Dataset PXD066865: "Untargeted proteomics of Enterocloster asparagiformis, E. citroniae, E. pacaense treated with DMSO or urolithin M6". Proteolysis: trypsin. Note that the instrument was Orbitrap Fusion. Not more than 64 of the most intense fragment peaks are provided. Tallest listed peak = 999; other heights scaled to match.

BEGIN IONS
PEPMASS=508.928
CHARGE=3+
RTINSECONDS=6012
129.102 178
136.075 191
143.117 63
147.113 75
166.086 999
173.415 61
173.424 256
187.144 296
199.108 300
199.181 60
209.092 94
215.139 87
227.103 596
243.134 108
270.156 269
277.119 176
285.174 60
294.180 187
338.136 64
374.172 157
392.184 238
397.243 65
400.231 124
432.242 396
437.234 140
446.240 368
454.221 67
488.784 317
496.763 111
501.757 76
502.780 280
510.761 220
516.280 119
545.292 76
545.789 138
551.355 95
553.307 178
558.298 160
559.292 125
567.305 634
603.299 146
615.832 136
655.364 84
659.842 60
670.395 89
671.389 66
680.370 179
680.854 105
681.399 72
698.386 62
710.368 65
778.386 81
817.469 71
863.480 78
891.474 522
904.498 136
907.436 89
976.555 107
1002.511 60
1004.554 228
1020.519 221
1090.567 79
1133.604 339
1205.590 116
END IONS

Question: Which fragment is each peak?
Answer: {"y1 +F": 166.086, "y3 +PE": 392.184, "b3 +RKN[+0.9840]": 400.231, "b5 +GT": 558.298, "b7 +YG": 778.386, "b8 +L": 891.474, "b8++": 446.240, "b9 +I": 1004.554, "b9++": 502.780, "b10 +E": 1133.604, "b10++": 567.305, "b11++ +P": 615.832, "y2-H2O": 277.119, "y3-H2O": 374.172, "b8-H2O++": 437.234, "a8": 863.480, "a9": 976.555, "internal EP-CO": 199.108, "internal EP-H2O": 209.092, "internal IE-CO": 215.139, "internal EP": 227.103, "internal IE": 243.134, "imm. Y": 136.075}

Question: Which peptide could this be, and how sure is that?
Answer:
* RKN[+0.9840]GTYGLIEPEF | 98%